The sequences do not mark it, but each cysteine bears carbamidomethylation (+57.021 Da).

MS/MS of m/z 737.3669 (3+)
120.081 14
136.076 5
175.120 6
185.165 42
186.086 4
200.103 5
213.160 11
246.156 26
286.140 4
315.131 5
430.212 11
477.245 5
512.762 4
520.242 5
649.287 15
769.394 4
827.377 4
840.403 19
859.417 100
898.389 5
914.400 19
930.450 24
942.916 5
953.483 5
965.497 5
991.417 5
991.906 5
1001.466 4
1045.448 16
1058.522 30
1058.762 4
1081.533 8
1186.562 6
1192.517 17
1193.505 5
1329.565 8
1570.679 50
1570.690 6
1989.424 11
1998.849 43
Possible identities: {"QHQFLEGLAGAGAAPLEESER": "99%"}
PTMs: none; Elemental formula: C95H148N28O33; Calculated mass: 2209.0764 Da; Explained intensity: 46%; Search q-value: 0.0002; Source protein: WD repeat domain phosphoinositide-interacting protein 2 isoform X2 (LOC113494873, A0A7E5VLN0); Taxon: Trichoplusia ni; Precursor neutral mass: 2209.079 Da
Assigned peaks: 120.081 immonium F, 175.120 y1, 186.086 int. GAG, 200.103 int. AGA, 430.212 y7^2+, 477.245 b8^2+, 512.762 b9^2+, 520.242 y4, 649.287 y5, 840.403 b7, 859.417 y7, 930.450 y8, 953.483 b8, 1058.522 y10, 1081.533 b10, 1186.562 y12

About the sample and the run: The study's record names Spodoptera frugiperda and Trichoplusia ni. The sample: strain: High Five; material: cells; extract: tryptic peptides, high pH reversed-phase prefractionated; method: MaxQuant Andromeda peak list, HCD FTMS. Digestion protease: trypsin. Fragment m/z values are singly charged equivalents where a charge could be assigned, and as recorded otherwise.